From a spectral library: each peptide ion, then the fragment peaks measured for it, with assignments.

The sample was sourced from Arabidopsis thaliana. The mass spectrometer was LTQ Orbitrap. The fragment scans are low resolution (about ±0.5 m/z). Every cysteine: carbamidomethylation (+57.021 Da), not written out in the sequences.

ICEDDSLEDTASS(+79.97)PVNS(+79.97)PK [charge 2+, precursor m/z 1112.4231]
mz[427.26] = 11 "y4-H3PO4" | mz[520.81] = 11 |
mz[525.29] = 17 "y4" | mz[623.70] = 14 |
mz[721.43] = 83 "y6" | mz[722.61] = 14 "y6 iso1" |
mz[815.67] = 17 | mz[833.67] = 15 |
mz[842.47] = 37 | mz[843.50] = 23 |
mz[858.74] = 22 | mz[859.52] = 37 |
mz[860.28] = 18 | mz[874.05] = 12 |
mz[888.66] = 33 "y7" | mz[891.88] = 15 |
mz[897.53] = 13 | mz[916.35] = 17 |
mz[945.33] = 24 | mz[946.21] = 16 |
mz[957.77] = 19 | mz[962.59] = 14 "b8" |
mz[975.65] = 48 "y8" | mz[995.47] = 24 |
mz[1005.45] = 21 | mz[1006.20] = 37 |
mz[1025.50] = 18 | mz[1036.62] = 39 |
mz[1045.28] = 13 | mz[1046.38] = 52 "y9" |
mz[1047.39] = 31 "y9 iso1" | mz[1049.54] = 16 "y10-H3PO4" |
mz[1051.85] = 10 | mz[1054.86] = 100 |
mz[1063.55] = 56 "precursor-H3PO4^2" | mz[1064.15] = 17 |
mz[1065.44] = 21 | mz[1075.54] = 13 |
mz[1076.91] = 37 | mz[1077.55] = 20 "b9" |
mz[1093.94] = 25 | mz[1094.66] = 31 |
mz[1095.27] = 22 | mz[1147.59] = 31 "y10" |
mz[1148.69] = 26 "y10 iso1" | mz[1178.47] = 17 "b10" |
mz[1231.51] = 36 "b11-H2O" | mz[1232.34] = 20 "b11-H2O iso1" |
mz[1244.81] = 23 | mz[1249.39] = 42 "b11" |
mz[1250.61] = 39 | mz[1262.60] = 63 "y11" |
mz[1263.75] = 17 "y11 iso1" | mz[1298.79] = 11 |
mz[1336.84] = 15 "b12" | mz[1369.59] = 15 |
mz[1373.63] = 27 "y12-H2O" | mz[1387.65] = 37 |
mz[1391.24] = 11 | mz[1504.61] = 26 "y13" |
mz[1591.71] = 29 "y14" | mz[1592.88] = 21 "y14 iso1" |
mz[1690.19] = 11 | mz[1707.00] = 21
Assignment confidence: 98%